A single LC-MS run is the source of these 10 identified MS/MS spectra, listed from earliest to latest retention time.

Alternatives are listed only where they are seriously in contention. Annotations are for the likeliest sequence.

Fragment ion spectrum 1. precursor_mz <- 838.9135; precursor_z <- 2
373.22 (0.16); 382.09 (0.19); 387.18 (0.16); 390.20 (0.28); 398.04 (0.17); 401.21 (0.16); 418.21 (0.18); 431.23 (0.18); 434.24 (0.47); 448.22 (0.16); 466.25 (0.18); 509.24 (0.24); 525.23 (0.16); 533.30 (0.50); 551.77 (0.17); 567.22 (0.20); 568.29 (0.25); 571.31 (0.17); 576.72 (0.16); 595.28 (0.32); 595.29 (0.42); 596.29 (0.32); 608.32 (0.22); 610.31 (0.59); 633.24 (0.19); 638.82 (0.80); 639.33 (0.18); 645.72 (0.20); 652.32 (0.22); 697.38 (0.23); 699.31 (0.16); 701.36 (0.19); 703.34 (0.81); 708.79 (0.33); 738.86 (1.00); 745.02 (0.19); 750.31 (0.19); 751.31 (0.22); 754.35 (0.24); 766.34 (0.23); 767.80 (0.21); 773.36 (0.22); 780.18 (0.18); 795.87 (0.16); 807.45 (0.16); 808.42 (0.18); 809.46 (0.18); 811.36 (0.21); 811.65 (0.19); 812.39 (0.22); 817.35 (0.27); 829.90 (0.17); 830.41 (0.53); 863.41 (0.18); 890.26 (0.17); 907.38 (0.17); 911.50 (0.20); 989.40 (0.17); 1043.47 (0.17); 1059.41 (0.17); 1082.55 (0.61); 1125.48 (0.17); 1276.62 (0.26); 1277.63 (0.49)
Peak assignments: 434.24 y4, 533.30 y5, 809.46 y7, 1082.55 y10, 610.31 y11 2+, 1276.62 y12, 638.82 y12 2+, 703.34 y13 2+, 738.86 y14 2+, 401.21 b4, 595.28 b6, 829.90 prec-H2O 2+, 830.41 prec-NH3 2+
Sequences that fit:
1) TVAEGHGDTLYVGTTR (prob. 99%)
Calculated monoisotopic mass: 1675.8166 Da
Explained intensity: 38%
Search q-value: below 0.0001
Protein match: Echinoderm microtubule-associated protein-like 2 (EML2, O95834)
Protein's organism: Homo sapiens
Measured neutral mass: 1675.812 Da

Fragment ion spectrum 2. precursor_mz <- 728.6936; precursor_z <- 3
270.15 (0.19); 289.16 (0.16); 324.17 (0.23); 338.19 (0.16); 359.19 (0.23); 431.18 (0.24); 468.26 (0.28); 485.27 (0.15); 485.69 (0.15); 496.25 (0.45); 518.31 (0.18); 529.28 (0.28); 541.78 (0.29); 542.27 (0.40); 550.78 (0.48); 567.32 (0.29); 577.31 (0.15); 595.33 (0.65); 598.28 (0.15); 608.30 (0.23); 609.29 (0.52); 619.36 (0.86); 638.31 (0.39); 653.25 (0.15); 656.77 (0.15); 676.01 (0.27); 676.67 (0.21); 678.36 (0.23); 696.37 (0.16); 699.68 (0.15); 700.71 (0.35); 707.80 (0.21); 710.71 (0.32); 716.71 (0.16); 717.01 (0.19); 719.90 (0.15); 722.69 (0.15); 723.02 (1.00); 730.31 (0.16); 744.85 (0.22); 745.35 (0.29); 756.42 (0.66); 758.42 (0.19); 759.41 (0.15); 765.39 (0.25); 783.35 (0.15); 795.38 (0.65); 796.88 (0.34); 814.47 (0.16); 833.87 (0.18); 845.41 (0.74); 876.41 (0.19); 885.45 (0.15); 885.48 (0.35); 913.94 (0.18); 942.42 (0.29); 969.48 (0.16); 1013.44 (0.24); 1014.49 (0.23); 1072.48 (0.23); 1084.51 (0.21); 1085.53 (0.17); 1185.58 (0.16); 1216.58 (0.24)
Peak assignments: 518.31 y4, 619.36 y5, 756.42 y6, 885.45 y7, 550.78 y9 2+, 608.30 y10 2+, 744.85 y12 2+, 795.38 y13 2+, 638.31 y16 3+, 359.19 b4, 496.25 b5, 595.33 b6, 696.37 b7, 969.48 b9, 1084.51 b10, 783.35 b14 2+, 833.87 b15 2+, 541.78 y9-H2O 2+, 542.27 y9-NH3 2+, 577.31 b6-H2O, 289.16 b6-H2O 2+, 678.36 b7-H2O, 598.28 b11-NH3 2+, 468.26 a5, 567.32 a6, 722.69 prec-H2O 3+, 723.02 prec-NH3 3+, 745.35 y12 2+ 13C
Sequences that fit:
1) ASISHVTC[Propionamide]VDQSEHTMVLR (prob. 99%)
Calculated monoisotopic mass: 2183.0463 Da
Explained intensity: 52%
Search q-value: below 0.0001
Protein match: Phospholipid transfer protein C2CD2L (C2CD2L, O14523)
Protein's organism: Homo sapiens
Measured neutral mass: 2183.059 Da

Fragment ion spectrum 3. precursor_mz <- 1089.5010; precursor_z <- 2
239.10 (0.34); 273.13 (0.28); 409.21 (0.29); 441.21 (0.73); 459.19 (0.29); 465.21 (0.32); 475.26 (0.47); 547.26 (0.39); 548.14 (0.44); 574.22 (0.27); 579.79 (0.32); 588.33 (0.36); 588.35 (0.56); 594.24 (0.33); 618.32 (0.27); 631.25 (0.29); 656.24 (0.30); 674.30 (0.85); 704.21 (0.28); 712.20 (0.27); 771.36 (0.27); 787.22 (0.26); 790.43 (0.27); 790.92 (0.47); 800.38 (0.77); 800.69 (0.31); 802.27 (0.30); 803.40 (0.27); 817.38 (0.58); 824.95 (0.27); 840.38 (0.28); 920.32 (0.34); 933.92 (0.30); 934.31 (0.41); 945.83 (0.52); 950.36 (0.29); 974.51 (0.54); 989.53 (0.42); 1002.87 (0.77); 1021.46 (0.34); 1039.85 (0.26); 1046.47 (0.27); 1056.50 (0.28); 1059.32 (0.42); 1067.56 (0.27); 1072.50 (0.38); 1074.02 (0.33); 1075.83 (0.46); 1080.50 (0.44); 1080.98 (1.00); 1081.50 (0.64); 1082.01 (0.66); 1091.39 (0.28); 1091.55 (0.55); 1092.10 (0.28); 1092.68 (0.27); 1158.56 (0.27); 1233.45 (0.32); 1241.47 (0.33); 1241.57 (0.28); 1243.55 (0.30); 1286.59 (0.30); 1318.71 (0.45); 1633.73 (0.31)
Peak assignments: 475.26 y4, 588.35 y5, 1056.50 y9, 1286.59 y11, 273.13 b3, 674.30 b6, 1021.46 b9, 1080.50 prec-H2O 2+, 1080.98 prec-NH3 2+
Sequences that fit:
1) SGQC[Propionamide]VQAFETHESDINSVR (prob. 90%)
Calculated monoisotopic mass: 2176.9807 Da
Explained intensity: 18%
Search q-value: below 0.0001
Protein match: Guanine nucleotide-binding protein subunit beta-5 (GNB5, O14775)
Protein's organism: Homo sapiens
Measured neutral mass: 2176.987 Da

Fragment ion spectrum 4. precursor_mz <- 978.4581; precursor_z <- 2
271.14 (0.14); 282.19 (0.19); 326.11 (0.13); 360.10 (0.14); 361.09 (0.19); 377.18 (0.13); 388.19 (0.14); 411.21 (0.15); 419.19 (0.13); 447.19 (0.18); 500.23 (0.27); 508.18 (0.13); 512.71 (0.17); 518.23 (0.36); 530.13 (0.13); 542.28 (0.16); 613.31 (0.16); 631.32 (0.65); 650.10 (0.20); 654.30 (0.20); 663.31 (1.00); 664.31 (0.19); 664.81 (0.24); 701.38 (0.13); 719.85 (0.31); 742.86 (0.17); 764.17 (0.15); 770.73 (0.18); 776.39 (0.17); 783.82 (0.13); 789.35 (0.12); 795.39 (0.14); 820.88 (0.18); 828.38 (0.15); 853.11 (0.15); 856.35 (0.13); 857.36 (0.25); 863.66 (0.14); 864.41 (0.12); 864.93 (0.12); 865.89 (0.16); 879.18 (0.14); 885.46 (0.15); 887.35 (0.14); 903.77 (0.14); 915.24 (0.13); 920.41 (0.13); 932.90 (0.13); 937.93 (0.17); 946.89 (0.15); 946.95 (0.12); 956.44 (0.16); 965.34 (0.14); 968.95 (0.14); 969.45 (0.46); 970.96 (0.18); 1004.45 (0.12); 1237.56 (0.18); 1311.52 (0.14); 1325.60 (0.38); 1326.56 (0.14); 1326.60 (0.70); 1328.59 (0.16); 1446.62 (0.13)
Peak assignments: 857.36 y6, 956.44 y7, 1325.60 y11, 663.31 y11 2+, 719.85 y12 2+, 820.88 y14 2+, 864.41 y15 2+, 447.19 b4, 518.23 b5, 631.32 b6, 654.30 y11-H2O 2+, 500.23 b5-H2O, 613.31 b6-H2O, 419.19 a4, 969.45 prec-H2O 2+
Sequences that fit:
1) DLSMALPSGQVC[Propionamide]HDQQR (prob. 90%)
Calculated monoisotopic mass: 1954.8989 Da
Explained intensity: 38%
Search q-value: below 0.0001
Protein match: NCK-interacting protein with SH3 domain (NCKIPSD, Q9NZQ3)
Protein's organism: Homo sapiens
Measured neutral mass: 1954.902 Da

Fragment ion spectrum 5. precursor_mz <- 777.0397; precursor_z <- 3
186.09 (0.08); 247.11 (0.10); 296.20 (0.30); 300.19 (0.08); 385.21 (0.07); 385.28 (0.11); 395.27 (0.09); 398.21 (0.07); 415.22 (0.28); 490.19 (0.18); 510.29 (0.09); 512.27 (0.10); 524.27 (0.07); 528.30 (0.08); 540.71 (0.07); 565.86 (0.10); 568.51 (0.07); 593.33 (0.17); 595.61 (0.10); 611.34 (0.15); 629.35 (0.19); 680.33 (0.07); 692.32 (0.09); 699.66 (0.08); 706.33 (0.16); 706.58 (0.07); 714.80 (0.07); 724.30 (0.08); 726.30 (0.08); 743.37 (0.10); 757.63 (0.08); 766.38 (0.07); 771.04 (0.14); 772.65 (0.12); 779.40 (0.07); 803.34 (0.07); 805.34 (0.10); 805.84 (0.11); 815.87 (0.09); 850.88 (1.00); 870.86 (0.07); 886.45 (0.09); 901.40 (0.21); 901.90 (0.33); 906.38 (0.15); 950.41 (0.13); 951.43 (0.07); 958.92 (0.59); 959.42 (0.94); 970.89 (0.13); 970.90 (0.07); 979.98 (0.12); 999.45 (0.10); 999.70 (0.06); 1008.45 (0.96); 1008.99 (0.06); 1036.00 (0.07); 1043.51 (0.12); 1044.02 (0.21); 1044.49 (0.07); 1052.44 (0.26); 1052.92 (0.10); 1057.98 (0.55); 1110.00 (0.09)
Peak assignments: 692.32 y11 2+, 850.88 y14 2+, 901.40 y15 2+, 958.92 y16 2+, 1008.45 y17 2+, 1057.98 y18 2+, 528.30 b5, 629.35 b6, 950.41 y16-NH3 2+, 999.45 y17-H2O 2+, 296.20 b3-H2O, 395.27 b4-H2O, 510.29 b5-H2O, 611.34 b6-H2O, 771.04 prec-H2O 3+, 300.19 internal-TVV, 490.19 internal-PGYGD, 901.90 y15 2+ 13C, 959.42 y16 2+ 13C
Sequences that fit:
1) LTVVDTPGYGDAINC[Propionamide]RDC[Propionamide]FK (prob. 90%)
Calculated monoisotopic mass: 2328.0879 Da
Explained intensity: 58%
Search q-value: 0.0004
Protein match: Septin-2 (SEPTIN2, Q15019)
Protein's organism: Homo sapiens
Measured neutral mass: 2328.097 Da

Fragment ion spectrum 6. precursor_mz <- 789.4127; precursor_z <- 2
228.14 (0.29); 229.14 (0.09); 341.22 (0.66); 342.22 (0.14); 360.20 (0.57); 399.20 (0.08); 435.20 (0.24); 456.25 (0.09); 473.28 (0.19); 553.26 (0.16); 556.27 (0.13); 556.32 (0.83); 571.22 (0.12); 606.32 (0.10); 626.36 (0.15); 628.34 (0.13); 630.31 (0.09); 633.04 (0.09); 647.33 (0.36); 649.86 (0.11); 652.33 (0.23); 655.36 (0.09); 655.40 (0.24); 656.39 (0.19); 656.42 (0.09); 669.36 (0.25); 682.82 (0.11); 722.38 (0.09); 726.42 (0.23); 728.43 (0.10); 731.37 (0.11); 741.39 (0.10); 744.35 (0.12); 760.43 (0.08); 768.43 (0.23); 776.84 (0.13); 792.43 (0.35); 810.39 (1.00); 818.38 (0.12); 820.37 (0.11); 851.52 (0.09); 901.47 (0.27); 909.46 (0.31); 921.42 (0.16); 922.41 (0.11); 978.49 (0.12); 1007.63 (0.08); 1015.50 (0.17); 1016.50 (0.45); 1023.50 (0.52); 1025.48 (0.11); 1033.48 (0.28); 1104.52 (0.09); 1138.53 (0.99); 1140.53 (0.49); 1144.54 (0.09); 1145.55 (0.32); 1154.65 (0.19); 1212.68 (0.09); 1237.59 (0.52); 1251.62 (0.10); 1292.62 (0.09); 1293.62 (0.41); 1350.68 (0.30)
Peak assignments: 360.20 y3, 473.28 y4, 647.33 y5, 810.39 y6, 909.46 y7, 1023.50 y8, 1138.53 y9, 1237.59 y10, 1350.68 y11, 228.14 b2, 341.22 b3, 669.36 b6, 768.43 b7, 456.25 y4-NH3, 630.31 y5-NH3, 731.37 y12-NH3 2+, 652.33 b6-NH3
Sequences that fit:
1) VQLVDNVYC[Propionamide]IGQR (prob. 99%)
Calculated monoisotopic mass: 1576.8032 Da
Explained intensity: 45%
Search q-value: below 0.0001
Protein match: Cytoplasmic protein NCK2 (NCK2, O43639)
Protein's organism: Homo sapiens
Measured neutral mass: 1576.811 Da
Probably mixed in: AVIFEDC[Propionamide]AVPVANR/2 at m/z 787.91, with 556.32 y5, 726.42 y7, 1015.50 y9, 1144.54 y10

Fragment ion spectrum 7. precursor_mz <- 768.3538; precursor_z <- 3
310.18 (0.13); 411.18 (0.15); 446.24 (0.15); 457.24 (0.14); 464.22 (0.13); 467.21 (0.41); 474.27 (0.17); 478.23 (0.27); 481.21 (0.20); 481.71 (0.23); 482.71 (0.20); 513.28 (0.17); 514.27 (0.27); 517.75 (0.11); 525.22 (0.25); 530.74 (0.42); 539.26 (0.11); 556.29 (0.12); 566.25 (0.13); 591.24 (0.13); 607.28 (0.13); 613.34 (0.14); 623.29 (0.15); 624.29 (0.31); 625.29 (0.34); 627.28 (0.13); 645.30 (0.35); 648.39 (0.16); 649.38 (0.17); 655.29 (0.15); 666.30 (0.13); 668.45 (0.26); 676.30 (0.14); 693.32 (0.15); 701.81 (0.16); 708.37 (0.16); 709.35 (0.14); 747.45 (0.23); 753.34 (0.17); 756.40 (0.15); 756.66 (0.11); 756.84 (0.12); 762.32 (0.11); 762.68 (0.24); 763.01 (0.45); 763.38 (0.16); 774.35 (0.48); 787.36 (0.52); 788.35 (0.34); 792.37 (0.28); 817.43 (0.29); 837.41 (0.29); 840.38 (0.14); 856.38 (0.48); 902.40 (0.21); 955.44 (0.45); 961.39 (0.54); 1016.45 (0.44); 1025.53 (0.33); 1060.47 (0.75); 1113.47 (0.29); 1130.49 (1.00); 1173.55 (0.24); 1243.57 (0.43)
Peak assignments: 457.24 y3, 514.27 y4, 645.30 y5, 774.35 y6, 902.40 y7, 1016.45 y8, 1130.49 y9, 1243.57 y10, 840.38 y13 2+, 411.18 b3, 525.22 b4, 624.29 b5, 787.36 b6, 961.39 b7, 481.21 b7 2+, 1060.47 b8, 530.74 b8 2+, 1173.55 b9, 1113.47 y9-NH3, 756.84 b12-NH3 2+, 762.68 prec-NH3 3+, 481.71 b7 2+ 13C, 763.01 prec-NH3 3+ 13C
Sequences that fit:
1) SWHNVYC[Propionamide]VINNQEMGFYK (prob. 99%)
Calculated monoisotopic mass: 2302.0299 Da
Explained intensity: 50%
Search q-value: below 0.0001
Protein match: Spectrin beta chain, non-erythrocytic 1 (SPTBN1, Q01082)
Protein's organism: Homo sapiens
Measured neutral mass: 2302.040 Da

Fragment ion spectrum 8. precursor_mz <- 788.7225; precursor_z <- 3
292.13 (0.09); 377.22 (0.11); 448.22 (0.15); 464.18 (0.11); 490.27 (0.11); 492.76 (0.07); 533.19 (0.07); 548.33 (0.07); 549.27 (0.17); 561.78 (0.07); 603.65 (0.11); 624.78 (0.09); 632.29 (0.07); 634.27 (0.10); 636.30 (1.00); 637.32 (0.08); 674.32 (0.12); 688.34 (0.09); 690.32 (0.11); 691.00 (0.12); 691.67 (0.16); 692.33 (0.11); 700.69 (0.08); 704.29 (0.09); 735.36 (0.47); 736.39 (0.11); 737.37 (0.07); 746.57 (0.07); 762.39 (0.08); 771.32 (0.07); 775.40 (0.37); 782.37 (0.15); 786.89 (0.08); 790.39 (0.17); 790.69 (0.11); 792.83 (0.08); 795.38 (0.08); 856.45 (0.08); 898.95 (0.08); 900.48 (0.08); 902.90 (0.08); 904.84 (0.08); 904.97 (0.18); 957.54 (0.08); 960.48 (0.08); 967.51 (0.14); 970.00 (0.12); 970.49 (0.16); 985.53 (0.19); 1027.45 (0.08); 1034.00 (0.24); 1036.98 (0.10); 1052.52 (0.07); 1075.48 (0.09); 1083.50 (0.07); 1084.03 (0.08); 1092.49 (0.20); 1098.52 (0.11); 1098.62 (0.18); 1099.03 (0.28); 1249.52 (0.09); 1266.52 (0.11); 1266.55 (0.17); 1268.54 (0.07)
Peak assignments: 448.22 y4, 549.27 y5, 636.30 y6, 735.36 y7, 1092.49 y10, 1266.55 y11, 690.32 y12 2+, 795.38 y14 2+, 1083.50 y20 2+, 775.40 b8, 985.53 b10, 1098.62 b11, 1075.48 y10-NH3, 1249.52 y11-NH3, 786.89 y14-NH3 2+, 967.51 b10-H2O, 957.54 a10
Sequences that fit:
1) VVISGFGDPLIC[Propionamide]DNQVSTGDTR (prob. 90%)
Calculated monoisotopic mass: 2363.1427 Da
Explained intensity: 43%
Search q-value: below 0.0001
Protein match: Agrin (AGRN, O00468)
Protein's organism: Homo sapiens
Measured neutral mass: 2363.146 Da

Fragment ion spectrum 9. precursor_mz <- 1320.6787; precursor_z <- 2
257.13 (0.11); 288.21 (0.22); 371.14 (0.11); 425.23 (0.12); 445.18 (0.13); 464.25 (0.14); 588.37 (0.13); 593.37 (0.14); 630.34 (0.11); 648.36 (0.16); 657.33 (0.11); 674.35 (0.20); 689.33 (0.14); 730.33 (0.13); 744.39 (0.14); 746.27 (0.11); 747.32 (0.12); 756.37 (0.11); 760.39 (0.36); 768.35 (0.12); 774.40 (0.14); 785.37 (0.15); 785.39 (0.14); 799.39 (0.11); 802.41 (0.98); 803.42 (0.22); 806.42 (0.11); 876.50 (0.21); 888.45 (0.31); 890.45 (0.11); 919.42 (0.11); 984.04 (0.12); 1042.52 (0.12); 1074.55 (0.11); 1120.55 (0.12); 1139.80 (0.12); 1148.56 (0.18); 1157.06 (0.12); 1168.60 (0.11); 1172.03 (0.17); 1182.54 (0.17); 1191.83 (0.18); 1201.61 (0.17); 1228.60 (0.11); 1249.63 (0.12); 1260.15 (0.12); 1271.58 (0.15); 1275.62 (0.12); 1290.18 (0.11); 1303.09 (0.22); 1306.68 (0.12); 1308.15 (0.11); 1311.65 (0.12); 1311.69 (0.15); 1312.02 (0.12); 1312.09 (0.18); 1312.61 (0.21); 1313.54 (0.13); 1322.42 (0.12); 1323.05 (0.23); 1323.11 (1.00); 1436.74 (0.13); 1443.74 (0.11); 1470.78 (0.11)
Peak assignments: 760.39 y7, 888.45 y8, 1201.61 y11, 1228.60 y22 2+, 674.35 b6, 802.41 b7, 657.33 b6-NH3, 785.39 b7-NH3, 1311.69 prec-H2O 2+
Sequences that fit:
1) LANVFEQPVAEQIEAIQQAEDGLK (prob. 90%)
Calculated monoisotopic mass: 2639.3443 Da
Explained intensity: 23%
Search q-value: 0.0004
Protein match: Nesprin-1 (SYNE1, Q8NF91)
Protein's organism: Homo sapiens
Measured neutral mass: 2639.343 Da

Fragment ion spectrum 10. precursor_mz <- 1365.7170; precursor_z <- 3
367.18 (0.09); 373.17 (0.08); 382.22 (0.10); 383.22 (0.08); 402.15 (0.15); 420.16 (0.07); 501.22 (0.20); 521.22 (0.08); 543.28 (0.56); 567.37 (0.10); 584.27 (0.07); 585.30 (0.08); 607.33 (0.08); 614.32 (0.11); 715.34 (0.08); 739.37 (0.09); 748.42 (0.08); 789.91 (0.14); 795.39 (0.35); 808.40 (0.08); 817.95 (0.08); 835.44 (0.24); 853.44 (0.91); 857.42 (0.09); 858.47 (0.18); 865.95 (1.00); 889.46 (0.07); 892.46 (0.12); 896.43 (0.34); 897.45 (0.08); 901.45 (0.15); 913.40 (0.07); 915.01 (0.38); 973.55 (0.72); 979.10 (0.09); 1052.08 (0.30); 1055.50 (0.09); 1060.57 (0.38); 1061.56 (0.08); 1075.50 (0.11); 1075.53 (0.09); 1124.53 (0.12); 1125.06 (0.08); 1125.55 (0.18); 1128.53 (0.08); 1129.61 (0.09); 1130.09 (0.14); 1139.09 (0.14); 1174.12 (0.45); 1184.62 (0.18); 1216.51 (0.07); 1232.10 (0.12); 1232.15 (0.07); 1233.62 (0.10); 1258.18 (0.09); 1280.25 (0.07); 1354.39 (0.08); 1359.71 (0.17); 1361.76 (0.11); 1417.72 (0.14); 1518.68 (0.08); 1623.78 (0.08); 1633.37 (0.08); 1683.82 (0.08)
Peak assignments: 795.39 y7, 896.43 y8, 1124.53 y10, 865.95 y16 2+, 901.45 y17 2+, 1075.53 y20 2+, 1125.06 y21 2+, 1232.10 y23 2+, 543.28 b6, 853.44 b9, 1361.76 b14, 808.40 y15-H2O 2+, 857.42 y16-NH3 2+, 892.46 y17-H2O 2+, 835.44 b9-H2O, 1359.71 prec-H2O 3+, 373.17 internal-VSAD, 1125.55 y21 2+ 13C
Sequences that fit:
1) VAVSADPNVPNVVVTGLTLVC[Propionamide]SSAPGPLELDLTGDLESFK (prob. 90%)
Calculated monoisotopic mass: 4094.1133 Da
Explained intensity: 43%
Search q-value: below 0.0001
Protein match: Rho GDP-dissociation inhibitor 1 (ARHGDIA, P52565)
Protein's organism: Homo sapiens
Measured neutral mass: 4094.129 Da

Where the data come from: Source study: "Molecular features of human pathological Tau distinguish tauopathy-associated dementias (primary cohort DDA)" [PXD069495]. The sample was prepared from Homo sapiens. The digestion used trypsin. Tandem mass spectra were obtained on timsTOF Pro.